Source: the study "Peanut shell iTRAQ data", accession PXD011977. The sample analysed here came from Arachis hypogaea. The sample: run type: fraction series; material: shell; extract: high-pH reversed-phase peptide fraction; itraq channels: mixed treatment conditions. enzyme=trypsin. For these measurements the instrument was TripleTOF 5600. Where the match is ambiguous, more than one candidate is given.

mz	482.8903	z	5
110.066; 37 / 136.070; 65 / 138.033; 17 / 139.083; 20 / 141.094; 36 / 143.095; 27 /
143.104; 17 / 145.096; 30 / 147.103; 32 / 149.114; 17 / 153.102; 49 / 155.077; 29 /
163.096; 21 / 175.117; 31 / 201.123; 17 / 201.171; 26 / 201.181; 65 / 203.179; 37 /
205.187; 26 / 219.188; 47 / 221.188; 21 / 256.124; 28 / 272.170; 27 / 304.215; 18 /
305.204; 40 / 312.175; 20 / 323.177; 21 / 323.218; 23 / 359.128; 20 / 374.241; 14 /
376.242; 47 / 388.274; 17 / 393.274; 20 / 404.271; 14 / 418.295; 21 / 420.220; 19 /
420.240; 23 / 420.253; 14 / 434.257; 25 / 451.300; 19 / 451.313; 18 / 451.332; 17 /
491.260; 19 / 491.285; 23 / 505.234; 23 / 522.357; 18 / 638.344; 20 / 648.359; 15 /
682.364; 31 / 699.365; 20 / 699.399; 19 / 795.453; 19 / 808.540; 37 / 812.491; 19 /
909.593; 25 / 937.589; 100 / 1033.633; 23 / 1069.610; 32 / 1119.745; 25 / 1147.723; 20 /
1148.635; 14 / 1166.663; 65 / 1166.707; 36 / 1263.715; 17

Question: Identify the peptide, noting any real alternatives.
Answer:
- (itraq8)-AK(itraq8)EPLPPGTVLSSPRPR | 99%

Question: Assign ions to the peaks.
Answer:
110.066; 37 none / 136.070; 65 none / 138.033; 17 none / 139.083; 20 none / 141.094; 36 none / 143.095; 27 none /
143.104; 17 none / 145.096; 30 none / 147.103; 32 none / 149.114; 17 none / 153.102; 49 none / 155.077; 29 none /
163.096; 21 none / 175.117; 31 y1+ / 201.123; 17 none / 201.171; 26 none / 201.181; 65 none / 203.179; 37 none /
205.187; 26 none / 219.188; 47 none / 221.188; 21 none / 256.124; 28 none / 272.170; 27 y2+ / 304.215; 18 none /
305.204; 40 none / 312.175; 20 none / 323.177; 21 none / 323.218; 23 none / 359.128; 20 none / 374.241; 14 none /
376.242; 47 none / 388.274; 17 none / 393.274; 20 none / 404.271; 14 none / 418.295; 21 none / 420.220; 19 none /
420.240; 23 none / 420.253; 14 none / 434.257; 25 none / 451.300; 19 none / 451.313; 18 none / 451.332; 17 none /
491.260; 19 none / 491.285; 23 none / 505.234; 23 none / 522.357; 18 none / 638.344; 20 none / 648.359; 15 none /
682.364; 31 y6-NH3+ / 699.365; 20 none / 699.399; 19 y6+ / 795.453; 19 y7-NH3+ / 808.540; 37 b2+ / 812.491; 19 none /
909.593; 25 a3+ / 937.589; 100 b3+ / 1033.633; 23 none / 1069.610; 32 y10+ / 1119.745; 25 none / 1147.723; 20 b5+ /
1148.635; 14 y11-H2O+ / 1166.663; 65 y11+ / 1166.707; 36 none / 1263.715; 17 y12+

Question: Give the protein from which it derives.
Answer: HMG-Y-related protein A (Ahy_A07g032173, A0A445C661), residues 95 to 111.